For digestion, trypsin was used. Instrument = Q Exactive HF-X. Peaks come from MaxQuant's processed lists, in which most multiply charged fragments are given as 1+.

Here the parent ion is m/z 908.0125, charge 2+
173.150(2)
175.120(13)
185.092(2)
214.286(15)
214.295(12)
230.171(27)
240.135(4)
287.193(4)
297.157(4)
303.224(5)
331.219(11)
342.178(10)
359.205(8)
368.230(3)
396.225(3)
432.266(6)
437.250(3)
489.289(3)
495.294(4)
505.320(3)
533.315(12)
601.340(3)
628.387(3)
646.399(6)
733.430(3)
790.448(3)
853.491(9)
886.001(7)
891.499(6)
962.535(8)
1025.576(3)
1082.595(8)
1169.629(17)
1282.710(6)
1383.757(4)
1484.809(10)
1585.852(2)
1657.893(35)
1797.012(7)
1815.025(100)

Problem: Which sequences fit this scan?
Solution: [TMT6plex]-TTTLSGTAPAAGVVPSR
ID confidence: near certain

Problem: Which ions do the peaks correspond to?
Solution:
y1	175.120
cleaved tag	230.171
internal APA	240.135
internal PAAG	297.157
a1	303.224
b1	331.219
y3-NH3	342.178
y3	359.205
internal PAAGV	396.225
b2	432.266
internal PAAGVV	495.294
a3	505.320
b3	533.315
b4-H2O	628.387
b4	646.399
b5	733.430
b6	790.448
y9	853.491
b7	891.499
b8	962.535
y11	1025.576
y12	1082.595
y13	1169.629
y14	1282.710
y15	1383.757
y16	1484.809
precursor	1815.025

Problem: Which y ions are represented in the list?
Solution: y1, y3, y9, y11, y12, y13, y14, y15 and y16.

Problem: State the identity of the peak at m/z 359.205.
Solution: Ion y3 is the peak at m/z 359.205: the last 3 residues (PSR), charge 1+.

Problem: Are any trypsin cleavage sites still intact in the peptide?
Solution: Count: 0.

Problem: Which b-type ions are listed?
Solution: b1, b2, b3, b4, b5, b6, b7 and b8.